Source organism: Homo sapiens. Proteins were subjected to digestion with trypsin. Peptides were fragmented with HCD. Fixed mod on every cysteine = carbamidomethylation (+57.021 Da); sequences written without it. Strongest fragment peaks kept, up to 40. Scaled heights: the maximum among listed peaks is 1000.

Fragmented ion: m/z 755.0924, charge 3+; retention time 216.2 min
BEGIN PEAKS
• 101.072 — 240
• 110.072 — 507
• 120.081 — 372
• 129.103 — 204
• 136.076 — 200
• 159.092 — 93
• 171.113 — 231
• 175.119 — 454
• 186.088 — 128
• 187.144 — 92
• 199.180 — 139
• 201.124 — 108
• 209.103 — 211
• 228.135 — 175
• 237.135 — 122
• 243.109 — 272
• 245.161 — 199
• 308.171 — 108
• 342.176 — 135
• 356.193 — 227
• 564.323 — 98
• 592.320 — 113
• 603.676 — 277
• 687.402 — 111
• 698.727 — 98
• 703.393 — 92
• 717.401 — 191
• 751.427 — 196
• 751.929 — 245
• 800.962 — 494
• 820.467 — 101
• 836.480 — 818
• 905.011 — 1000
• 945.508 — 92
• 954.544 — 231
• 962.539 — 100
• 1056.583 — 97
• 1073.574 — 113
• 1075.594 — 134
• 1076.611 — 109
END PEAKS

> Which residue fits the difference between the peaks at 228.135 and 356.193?
Taking the difference yields 128.058, in agreement with glutamine (Q), residue mass 128.059.

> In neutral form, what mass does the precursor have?
2262.255 Da, i.e. (m/z − 1.00728) × 3.

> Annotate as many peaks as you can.
101.072,Q immonium
110.072,H immonium
120.081,F immonium
171.113,b2
175.119,y1
186.088,int GQ
209.103,int HA
228.135,b3
237.135,int VH
243.109,int GGQ
308.171,int VHA
342.176,int GGQV
356.193,b4
564.323,a6
592.320,b6
687.402,y11(2+)
717.401,y19(3+)
751.427,y12(2+)
751.929,y12(2+) M+1
800.962,y13(2+)
836.480,y14(2+)
905.011,y15(2+)
945.508,y7-NH3
954.544,y16(2+)
962.539,y7
1073.574,y8-NH3
1075.594,y19(2+)

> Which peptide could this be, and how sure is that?
IGGQVHAVQALVQLFLERER, 0.99